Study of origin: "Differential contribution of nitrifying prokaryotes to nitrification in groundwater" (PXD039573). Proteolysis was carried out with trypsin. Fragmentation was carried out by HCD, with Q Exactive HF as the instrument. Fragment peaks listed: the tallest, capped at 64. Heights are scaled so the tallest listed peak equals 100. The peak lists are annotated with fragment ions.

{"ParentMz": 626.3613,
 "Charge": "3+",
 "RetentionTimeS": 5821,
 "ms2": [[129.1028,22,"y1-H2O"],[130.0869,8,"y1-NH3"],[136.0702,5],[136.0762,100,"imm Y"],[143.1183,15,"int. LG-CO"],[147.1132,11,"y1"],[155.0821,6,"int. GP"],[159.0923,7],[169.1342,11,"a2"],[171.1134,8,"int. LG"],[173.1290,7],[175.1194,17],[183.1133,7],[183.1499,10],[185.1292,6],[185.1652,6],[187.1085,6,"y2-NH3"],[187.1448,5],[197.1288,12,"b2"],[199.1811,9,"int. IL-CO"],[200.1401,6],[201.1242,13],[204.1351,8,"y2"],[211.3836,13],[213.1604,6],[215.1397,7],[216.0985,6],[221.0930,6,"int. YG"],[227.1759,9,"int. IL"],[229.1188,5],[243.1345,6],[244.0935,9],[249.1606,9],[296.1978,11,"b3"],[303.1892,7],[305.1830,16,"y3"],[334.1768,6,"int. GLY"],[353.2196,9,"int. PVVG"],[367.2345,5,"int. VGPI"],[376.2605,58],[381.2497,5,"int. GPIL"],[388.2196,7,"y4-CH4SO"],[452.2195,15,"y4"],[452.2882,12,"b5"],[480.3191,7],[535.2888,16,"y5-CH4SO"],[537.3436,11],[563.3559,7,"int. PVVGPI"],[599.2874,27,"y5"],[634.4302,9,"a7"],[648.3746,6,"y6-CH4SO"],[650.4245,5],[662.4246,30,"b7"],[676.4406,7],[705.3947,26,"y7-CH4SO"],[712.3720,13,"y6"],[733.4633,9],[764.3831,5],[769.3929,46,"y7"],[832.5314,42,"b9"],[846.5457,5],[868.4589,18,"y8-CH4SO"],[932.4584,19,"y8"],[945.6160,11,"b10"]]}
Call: VPVVGPILGLYGLFM(+15.99)TGK
Certainty: high, 99%
Not ruled out: n/a
Elemental formula: C90H145N19O22S
Calculated monoisotopic mass: 1876.0532 Da
Matched intensity: 69%
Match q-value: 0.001
Measured neutral mass: 1876.062 Da
Order taken from the database: V1-P2, V4-G5, P6-I7, L8-G9